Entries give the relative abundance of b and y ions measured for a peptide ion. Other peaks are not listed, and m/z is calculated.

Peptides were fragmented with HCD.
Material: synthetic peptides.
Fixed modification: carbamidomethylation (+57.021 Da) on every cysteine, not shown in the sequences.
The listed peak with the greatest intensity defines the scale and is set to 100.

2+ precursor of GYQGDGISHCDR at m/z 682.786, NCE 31
(175.119,23) y1;(221.092,21) b2;(290.146,5) y2;(349.151,13) b3;(406.172,4) b4
(422.690,14) y7 2+;(450.177,24) y3;(508.714,14) y9 2+;(572.744,18) y10 2+;(587.235,32) y4
(654.275,8) y11 2+;(674.267,100) y5;(787.352,11) y6;(844.373,60) y7;(915.396,3) b9
(959.400,20) y8;(1016.421,97) y9;(1144.480,19) y10

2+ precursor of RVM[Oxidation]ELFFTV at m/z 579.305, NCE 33
(118.086,15) y1;(219.134,60) y2;(323.173,6) b5 2+;(366.202,2) y3;(520.765,7) b8 2+
(532.255,22) b4;(645.339,49) b5;(792.407,100) b6;(939.476,62) b7;(1040.523,13) b8

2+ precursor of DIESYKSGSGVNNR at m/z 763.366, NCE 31
(175.119,12) y1;(229.118,27) b2;(358.161,23) b3;(403.205,8) y3;(445.193,15) b4
(459.741,15) y9 2+;(541.273,8) y10 2+;(559.295,8) y5;(584.789,23) y11 2+;(646.327,8) y6
(649.310,27) y12 2+;(703.348,35) y7;(705.852,19) y13 2+;(790.380,100) y8;(823.383,8) b7
(918.475,54) y9;(1081.538,23) y10;(1168.571,19) y11;(1297.613,12) y12

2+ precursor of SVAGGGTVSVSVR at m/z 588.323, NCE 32
(175.119,10) y1;(187.108,77) b2;(258.145,16) b3;(274.187,2) y2;(315.166,7) b4
(361.219,14) y3;(372.188,2) b5;(459.754,1) y10 2+;(460.288,9) y4;(495.272,4) y11 2+
(530.257,1) b7;(547.320,54) y5;(646.388,32) y6;(747.436,16) y7;(804.457,21) y8
(861.479,32) y9;(918.500,72) y10;(989.537,100) y11

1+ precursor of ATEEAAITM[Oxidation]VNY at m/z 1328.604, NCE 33
(173.092,6) b2;(296.124,9) y2;(302.135,3) b3;(395.193,11) y3;(431.177,31) b4
(502.214,62) b5;(542.228,5) y4;(573.251,100) b6;(643.276,12) y5;(686.336,27) b7
(756.360,3) y6;(787.383,18) b8;(898.434,5) y8;(934.419,10) b9;(1033.487,3) b10